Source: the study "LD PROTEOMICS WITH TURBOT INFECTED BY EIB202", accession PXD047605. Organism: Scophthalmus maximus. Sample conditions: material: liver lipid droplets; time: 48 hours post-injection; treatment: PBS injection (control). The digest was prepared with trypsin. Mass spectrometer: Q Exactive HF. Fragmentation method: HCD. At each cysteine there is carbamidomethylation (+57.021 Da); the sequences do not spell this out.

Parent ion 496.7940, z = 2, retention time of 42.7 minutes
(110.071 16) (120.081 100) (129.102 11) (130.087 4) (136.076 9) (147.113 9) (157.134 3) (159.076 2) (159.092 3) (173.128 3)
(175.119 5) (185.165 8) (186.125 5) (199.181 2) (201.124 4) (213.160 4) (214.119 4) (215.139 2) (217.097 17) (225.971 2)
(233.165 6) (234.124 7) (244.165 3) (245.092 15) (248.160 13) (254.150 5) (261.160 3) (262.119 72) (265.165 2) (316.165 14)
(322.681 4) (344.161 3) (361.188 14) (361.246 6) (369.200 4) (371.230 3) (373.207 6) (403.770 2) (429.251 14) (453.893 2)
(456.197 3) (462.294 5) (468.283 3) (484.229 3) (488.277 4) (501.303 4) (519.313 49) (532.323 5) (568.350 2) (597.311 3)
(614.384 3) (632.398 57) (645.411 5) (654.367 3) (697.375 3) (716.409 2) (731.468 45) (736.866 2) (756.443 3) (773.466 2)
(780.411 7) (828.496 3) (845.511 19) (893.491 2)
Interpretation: FNVLGTITK
Confidence: near certain
Modifications: none
Molecular formula: C46H77N11O13
Residues the ladder does not order: none
Annotated peaks:
| m/z | ion |
|---|---|
| 120.081 | Imm-F |
| 129.102 | y(1)-H2O |
| 130.087 | y(1)-NH3 |
| 147.113 | y(1) |
| 159.076 | GT internal |
| 185.165 | VL-CO internal |
| 186.125 | NV-CO internal |
| 213.160 | VL internal |
| 214.119 | NV internal |
| 215.139 | TI internal |
| 234.124 | a(2) |
| 245.092 | b(2)-NH3 |
| 248.160 | y(2) |
| 262.119 | b(2) |
| 344.161 | b(3)-NH3 |
| 361.188 | b(3) |
| 361.246 | y(3) |
| 371.230 | VLGT internal |
| 373.207 | GTIT internal |
| 462.294 | y(4) |
| 488.277 | precursor-NH3(2+) |
| 501.303 | y(5)-H2O |
| 519.313 | y(5) |
| 614.384 | y(6)-H2O |
| 632.398 | y(6) |
| 731.468 | y(7) |
| 845.511 | y(8) |